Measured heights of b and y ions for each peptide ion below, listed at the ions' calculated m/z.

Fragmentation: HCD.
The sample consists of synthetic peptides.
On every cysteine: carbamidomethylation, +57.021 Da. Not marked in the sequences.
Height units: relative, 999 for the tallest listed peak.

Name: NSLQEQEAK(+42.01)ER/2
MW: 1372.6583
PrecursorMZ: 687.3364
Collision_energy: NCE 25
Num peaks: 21
175.119 110 y1
202.082 300 b2
304.162 250 y2
315.166 539 b3
443.225 200 b4
474.267 280 y3
530.257 200 y8^2
545.304 390 y4
572.267 170 b5
586.799 500 y9^2
630.315 100 y10^2
674.347 450 y5
700.326 90 b6
802.405 579 y6
829.369 80 b7
900.406 40 b8
931.448 999 y7
1059.506 939 y8
1070.511 50 b9
1172.591 160 y9
1199.554 30 b10

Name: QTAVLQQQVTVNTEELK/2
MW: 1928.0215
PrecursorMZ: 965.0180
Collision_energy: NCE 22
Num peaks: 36
147.113 90 y1
230.114 140 b2
260.197 130 y2
301.151 170 b3
389.239 160 y3
400.219 490 b4
513.303 330 b5
518.282 110 y4
619.330 170 y5
641.362 240 b6
644.841 30 y11^2
708.870 80 y12^2
733.373 879 y6
765.412 250 y13^2
769.420 220 b7
814.946 110 y14^2
832.441 270 y7
850.465 210 y15^2
897.479 180 b8
900.989 30 y16^2
933.489 999 y8
996.547 380 b9
1032.557 460 y9
1097.595 100 b10
1160.616 480 y10
1196.663 190 b11
1288.674 559 y11
1310.706 60 b12
1411.754 40 b13
1416.733 519 y12
1529.817 549 y13
1540.797 40 b14
1628.885 110 y14
1669.839 40 b15
1699.922 60 y15
1782.923 40 b16

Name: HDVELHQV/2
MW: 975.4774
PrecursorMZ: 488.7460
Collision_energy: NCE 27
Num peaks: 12
246.145 210 y2
253.093 300 b2
366.177 310 b6^2
383.204 130 y3
430.206 999 b7^2
481.204 170 b4
496.288 90 y4
594.288 320 b5
625.330 60 y5
724.399 190 y6
731.347 480 b6
839.426 280 y7

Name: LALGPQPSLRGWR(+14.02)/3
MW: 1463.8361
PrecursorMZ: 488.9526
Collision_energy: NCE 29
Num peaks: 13
185.128 220 b2
189.135 30 y1
298.213 20 b3
355.234 20 b4
432.235 10 y3
443.256 150 y7^2
507.286 40 y8^2
555.812 420 y9^2
584.323 999 y10^2
640.865 989 y11^2
676.383 410 y12^2
677.398 20 b7
885.505 10 y7

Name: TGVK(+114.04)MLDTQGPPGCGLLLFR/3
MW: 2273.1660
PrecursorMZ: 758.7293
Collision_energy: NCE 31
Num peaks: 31
159.076 40 b2
175.119 50 y1
258.145 40 b3
322.187 80 y2
430.221 10 b7^2
435.271 90 y3
480.745 30 b8^2
500.283 80 b4
516.787 150 y9^2
548.355 70 y4
565.313 999 y10^2
573.285 30 b10^2
593.824 140 y11^2
621.811 10 b11^2
631.323 80 b5
657.853 10 y12^2
661.440 30 y5
670.337 10 b12^2
708.377 10 y13^2
718.461 130 y6
744.407 100 b6
859.434 70 b7
878.492 90 y7
935.513 130 y8
960.482 40 b8
1009.022 20 y17^2
1032.566 629 y9
1088.541 60 b9
1129.619 200 y10
1145.562 100 b10
1186.640 200 y11

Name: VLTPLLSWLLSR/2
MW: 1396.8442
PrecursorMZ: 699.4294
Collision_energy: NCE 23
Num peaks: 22
175.119 50 y1
213.160 360 b2
262.151 50 y2
314.207 430 b3
375.235 50 y3
381.219 10 y6^2
488.319 40 y4
524.344 20 b5
542.829 999 y9^2
593.353 899 y10^2
637.428 70 b6
649.895 20 y11^2
674.398 80 y5
724.460 20 b7
761.430 210 y6
874.515 120 y7
910.540 30 b8
987.599 60 y8
1023.624 20 b9
1084.651 829 y9
1136.708 20 b10
1185.699 310 y10

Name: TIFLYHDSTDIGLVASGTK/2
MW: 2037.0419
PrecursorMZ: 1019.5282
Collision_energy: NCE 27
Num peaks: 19
215.139 200 b2
362.207 599 b3
463.251 200 y5
475.292 400 b4
562.320 200 y6
700.854 599 y14^2
732.425 400 y8
782.386 400 y15^2
838.928 400 y16^2
845.509 400 y9
890.441 200 b7
912.462 999 y17^2
969.004 200 y18^2
1193.547 400 b10
1263.643 599 y13
1306.631 200 b11
1400.702 999 y14
1476.737 200 b13
1563.765 400 y15

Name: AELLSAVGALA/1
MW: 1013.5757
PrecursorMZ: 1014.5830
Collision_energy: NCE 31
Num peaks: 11
201.087 340 b2
203.139 90 y2
314.171 999 b3
331.198 40 y4
427.255 280 b4
430.266 90 y5
514.287 230 b5
585.324 519 b6
684.393 200 b7
741.414 270 b8
812.451 320 b9